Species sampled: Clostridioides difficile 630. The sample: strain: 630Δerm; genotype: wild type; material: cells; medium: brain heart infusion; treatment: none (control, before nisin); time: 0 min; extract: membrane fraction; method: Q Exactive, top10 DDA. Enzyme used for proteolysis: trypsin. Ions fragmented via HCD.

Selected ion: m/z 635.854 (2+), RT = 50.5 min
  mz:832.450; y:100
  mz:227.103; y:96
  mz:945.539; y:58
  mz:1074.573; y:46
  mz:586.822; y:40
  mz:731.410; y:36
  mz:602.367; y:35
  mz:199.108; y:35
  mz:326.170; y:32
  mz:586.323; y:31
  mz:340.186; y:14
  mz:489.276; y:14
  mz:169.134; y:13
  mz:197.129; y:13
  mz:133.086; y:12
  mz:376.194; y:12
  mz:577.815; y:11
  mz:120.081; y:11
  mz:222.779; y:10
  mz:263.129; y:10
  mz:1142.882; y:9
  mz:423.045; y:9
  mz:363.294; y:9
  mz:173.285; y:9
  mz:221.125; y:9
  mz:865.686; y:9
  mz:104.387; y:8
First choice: VPEITEILSNR (prob. 0.99)
Mods: none
Calculated mass: 1269.6929 Da
Explained intensity: 85%
Bond coverage: 8 of 10
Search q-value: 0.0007
Protein: Membrane protein (CD630_08300, Q18A26)
Observed mass: 1269.693 Da
Residues the ladder does not order: S9-R11
Peaks accounted for:
mz,ion
376.194,y3
489.276,y4
602.367,y5
731.410,y6
832.450,y7
945.539,y8
1074.573,y9
586.323,y10++
197.129,b2
326.170,b3
577.815,y10-NH3++
169.134,a2
199.108,internal PE-CO
227.103,internal PE
340.186,internal PEI
586.822,y10++ isotope